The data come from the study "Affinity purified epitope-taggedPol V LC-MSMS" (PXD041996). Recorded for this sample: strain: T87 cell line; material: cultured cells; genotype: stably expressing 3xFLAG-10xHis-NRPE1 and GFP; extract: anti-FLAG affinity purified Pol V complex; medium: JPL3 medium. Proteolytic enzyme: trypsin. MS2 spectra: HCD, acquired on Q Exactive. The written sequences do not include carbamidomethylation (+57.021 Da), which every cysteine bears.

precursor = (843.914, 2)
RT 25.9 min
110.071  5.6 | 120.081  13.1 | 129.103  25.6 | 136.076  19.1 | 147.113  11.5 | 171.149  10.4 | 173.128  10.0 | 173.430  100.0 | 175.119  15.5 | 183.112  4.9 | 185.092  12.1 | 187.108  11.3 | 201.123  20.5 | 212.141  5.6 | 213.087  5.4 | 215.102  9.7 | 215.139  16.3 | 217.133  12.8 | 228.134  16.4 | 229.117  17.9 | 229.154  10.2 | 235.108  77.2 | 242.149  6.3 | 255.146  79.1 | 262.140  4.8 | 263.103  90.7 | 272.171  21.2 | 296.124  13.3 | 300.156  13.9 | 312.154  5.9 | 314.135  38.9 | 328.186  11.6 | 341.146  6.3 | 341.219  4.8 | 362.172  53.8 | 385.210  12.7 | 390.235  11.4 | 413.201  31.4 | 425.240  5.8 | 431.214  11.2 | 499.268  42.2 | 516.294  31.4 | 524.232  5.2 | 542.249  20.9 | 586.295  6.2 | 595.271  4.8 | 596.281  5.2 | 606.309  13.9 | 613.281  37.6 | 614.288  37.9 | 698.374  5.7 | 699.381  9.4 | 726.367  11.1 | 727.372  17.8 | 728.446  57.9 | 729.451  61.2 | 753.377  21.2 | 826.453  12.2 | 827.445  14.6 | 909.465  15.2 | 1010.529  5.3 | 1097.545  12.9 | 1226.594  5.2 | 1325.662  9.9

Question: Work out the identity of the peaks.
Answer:
- 147.113: y1
- 262.140: y2
- 390.235: y3
- 606.309: y5
- 753.377: y6
- 909.465: y8
- 1097.545: y10
- 1226.594: y11
- 1325.662: y12
- 263.103: b2
- 362.172: b3
- 129.103: y1-H2O
- 235.108: a2
- 328.186: internal VVE
- 120.081: F immonium

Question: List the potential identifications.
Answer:
#1 DFVVESTGVFTDKDK [99%]

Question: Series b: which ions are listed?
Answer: b2 and b3.

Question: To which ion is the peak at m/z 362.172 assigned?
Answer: At m/z 362.172: b3, corresponding to the first 3 residues (DFV), charge 1+.

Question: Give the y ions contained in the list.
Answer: y1, y2, y3, y5, y6, y8, y10, y11 and y12.